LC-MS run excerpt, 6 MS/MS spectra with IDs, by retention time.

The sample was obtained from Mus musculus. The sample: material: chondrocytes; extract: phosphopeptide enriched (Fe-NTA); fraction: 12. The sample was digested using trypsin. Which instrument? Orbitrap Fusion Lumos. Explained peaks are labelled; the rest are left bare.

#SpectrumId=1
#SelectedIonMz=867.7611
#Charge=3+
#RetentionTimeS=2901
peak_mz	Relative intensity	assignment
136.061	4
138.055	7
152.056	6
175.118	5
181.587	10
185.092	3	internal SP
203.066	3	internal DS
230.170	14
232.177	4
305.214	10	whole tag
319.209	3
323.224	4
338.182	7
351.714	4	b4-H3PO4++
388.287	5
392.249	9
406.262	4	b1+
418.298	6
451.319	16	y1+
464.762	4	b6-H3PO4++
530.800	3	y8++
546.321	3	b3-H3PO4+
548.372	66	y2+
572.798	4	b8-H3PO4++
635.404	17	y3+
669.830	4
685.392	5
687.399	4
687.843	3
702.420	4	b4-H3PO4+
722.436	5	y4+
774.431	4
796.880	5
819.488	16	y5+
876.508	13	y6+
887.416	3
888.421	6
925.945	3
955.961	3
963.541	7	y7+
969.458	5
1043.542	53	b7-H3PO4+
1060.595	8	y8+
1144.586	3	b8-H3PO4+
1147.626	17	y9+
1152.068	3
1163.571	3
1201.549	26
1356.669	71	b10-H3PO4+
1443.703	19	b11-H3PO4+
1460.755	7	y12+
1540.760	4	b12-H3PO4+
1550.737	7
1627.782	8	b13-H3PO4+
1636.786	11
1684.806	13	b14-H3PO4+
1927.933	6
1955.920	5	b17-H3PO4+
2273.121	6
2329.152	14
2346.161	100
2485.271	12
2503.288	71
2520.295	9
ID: (tmtpro)-TAS(ph)RPEDTPDSPSGPSSPK(tmtpro)
How sure: 0.95
Modified residues: a TMTpro tag on the N-terminus, phosphorylation on S3 and a TMTpro tag on K19
Chemical formula: C94[13C]14H176N25[15N]4O42P
Monoisotopic mass: 2600.2616 Da
Organism: Mus musculus

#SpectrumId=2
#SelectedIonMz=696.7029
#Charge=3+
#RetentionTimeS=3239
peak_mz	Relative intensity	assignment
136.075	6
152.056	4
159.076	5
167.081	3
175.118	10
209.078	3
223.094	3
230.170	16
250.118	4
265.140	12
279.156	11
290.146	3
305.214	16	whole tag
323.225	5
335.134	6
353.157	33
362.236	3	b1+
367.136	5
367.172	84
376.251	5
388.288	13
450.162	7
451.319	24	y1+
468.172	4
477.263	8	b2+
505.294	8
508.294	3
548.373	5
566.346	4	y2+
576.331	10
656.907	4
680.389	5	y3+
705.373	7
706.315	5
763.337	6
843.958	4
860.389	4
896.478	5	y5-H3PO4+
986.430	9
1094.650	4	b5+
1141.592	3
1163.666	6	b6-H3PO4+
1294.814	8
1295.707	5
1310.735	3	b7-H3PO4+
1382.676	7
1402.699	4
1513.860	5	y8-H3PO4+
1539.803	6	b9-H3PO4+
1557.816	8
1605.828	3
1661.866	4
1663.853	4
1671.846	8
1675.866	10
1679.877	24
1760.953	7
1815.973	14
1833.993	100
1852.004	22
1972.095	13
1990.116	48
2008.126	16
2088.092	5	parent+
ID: (tmtpro)-GDK(tmtpro)GQS(ph)FNDK(tmtpro)
How sure: 0.90
Modified residues: a TMTpro tag on the N-terminus, a TMTpro tag on K3, phosphorylation on S6 and a TMTpro tag on K10
Chemical formula: C69[13C]21H146N17[15N]6O30P
Monoisotopic mass: 2087.0870 Da
Organism: Mus musculus

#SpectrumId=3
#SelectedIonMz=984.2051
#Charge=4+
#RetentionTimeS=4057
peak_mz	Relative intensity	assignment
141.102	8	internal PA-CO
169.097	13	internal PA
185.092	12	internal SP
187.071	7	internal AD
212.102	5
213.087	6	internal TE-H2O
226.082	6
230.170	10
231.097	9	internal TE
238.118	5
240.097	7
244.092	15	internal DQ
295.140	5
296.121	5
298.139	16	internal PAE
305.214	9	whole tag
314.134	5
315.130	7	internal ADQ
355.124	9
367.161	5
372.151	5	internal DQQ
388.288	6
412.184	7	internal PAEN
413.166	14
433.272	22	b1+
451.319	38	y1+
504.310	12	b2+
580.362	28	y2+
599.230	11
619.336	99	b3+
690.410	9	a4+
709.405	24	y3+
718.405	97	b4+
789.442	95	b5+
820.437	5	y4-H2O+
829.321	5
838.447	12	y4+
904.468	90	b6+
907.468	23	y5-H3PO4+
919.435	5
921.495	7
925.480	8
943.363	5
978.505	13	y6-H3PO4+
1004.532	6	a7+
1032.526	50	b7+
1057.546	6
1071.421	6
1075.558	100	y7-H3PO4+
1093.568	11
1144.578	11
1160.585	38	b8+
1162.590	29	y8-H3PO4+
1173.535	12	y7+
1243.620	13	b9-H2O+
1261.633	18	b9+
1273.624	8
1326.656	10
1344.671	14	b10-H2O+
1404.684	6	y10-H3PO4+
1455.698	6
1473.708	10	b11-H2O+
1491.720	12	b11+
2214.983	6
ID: (tmtpro)-QADVADQQTTELPAENGETENQSPAS(ph)EEEK(tmtpro)
How sure: 0.98
Modified residues: a TMTpro tag on the N-terminus, phosphorylation on S26 and a TMTpro tag on K30
Chemical formula: C146[13C]14H256N39[15N]4O69P
Monoisotopic mass: 3932.7934 Da
Organism: Mus musculus

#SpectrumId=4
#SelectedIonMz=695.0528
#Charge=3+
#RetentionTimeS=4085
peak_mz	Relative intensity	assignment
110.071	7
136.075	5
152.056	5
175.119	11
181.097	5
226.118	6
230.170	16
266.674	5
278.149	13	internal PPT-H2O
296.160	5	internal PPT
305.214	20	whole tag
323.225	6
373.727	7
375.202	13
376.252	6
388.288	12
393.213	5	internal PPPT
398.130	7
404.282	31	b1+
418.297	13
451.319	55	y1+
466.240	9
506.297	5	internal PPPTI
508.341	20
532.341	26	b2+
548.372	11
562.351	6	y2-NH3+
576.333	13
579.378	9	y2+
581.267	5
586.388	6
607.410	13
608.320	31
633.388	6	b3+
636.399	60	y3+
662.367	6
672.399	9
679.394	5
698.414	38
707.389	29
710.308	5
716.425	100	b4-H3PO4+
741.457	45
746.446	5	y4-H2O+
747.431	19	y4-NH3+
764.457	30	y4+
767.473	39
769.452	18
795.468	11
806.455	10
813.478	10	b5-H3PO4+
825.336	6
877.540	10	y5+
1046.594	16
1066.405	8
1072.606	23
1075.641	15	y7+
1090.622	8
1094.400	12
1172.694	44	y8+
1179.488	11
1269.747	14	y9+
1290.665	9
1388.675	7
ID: (tmtpro)-VQTT(ph)PPPTIQGQK(tmtpro)
How sure: 0.98
Modified residues: a TMTpro tag on the N-terminus, phosphorylation on T4 and a TMTpro tag on K13
Chemical formula: C77[13C]14H154N19[15N]4O29P
Monoisotopic mass: 2082.1372 Da
Organism: Mus musculus

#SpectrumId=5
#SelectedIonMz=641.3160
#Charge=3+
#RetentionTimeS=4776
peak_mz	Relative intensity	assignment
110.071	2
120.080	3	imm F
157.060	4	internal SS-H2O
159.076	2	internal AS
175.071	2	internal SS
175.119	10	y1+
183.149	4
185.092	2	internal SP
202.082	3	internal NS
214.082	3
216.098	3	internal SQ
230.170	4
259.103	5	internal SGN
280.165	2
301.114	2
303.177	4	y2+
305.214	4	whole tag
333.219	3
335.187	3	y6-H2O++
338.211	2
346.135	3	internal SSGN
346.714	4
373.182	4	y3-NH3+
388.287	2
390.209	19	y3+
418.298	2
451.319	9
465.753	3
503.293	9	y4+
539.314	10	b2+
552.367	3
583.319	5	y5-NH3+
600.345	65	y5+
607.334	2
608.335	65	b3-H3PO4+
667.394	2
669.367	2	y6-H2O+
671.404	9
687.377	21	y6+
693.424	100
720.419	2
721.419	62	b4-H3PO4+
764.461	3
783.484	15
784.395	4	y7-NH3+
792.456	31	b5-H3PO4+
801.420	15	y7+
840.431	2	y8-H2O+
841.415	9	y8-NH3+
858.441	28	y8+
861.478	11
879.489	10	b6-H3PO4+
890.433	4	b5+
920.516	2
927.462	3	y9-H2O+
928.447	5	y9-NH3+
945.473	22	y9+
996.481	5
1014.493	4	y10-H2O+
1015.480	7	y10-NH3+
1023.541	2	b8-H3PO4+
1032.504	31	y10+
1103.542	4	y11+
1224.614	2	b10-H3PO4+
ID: (tmtpro)-SFS(ph)LASSGNSPISQR
How sure: 0.98
Modified residues: a TMTpro tag on the N-terminus and phosphorylation on S3
Chemical formula: C72[13C]7H130N21[15N]2O30P
Monoisotopic mass: 1920.9267 Da
Organism: Mus musculus

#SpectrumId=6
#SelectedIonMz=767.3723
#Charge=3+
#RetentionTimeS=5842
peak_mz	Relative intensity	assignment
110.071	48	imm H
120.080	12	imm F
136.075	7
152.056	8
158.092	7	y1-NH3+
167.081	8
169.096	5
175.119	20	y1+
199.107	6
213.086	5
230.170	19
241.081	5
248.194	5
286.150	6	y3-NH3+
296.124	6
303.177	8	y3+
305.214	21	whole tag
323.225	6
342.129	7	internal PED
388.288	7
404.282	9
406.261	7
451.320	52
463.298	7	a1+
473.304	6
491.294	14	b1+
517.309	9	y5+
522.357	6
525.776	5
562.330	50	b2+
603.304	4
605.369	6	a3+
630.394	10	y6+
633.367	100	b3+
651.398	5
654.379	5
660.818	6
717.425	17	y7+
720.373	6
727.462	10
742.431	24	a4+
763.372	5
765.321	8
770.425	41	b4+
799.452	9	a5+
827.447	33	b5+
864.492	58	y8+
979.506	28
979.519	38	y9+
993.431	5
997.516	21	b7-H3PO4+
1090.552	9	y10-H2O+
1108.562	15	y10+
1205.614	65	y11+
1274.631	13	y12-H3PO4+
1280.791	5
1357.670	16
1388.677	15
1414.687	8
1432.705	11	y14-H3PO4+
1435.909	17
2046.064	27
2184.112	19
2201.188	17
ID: (tmtpro)-WAAHGTS(ph)PEDFSLTLGAR
How sure: 0.95
Modified residues: a TMTpro tag on the N-terminus and phosphorylation on S7
Chemical formula: C93[13C]7H152N25[15N]2O33P
Monoisotopic mass: 2299.0959 Da
Organism: Mus musculus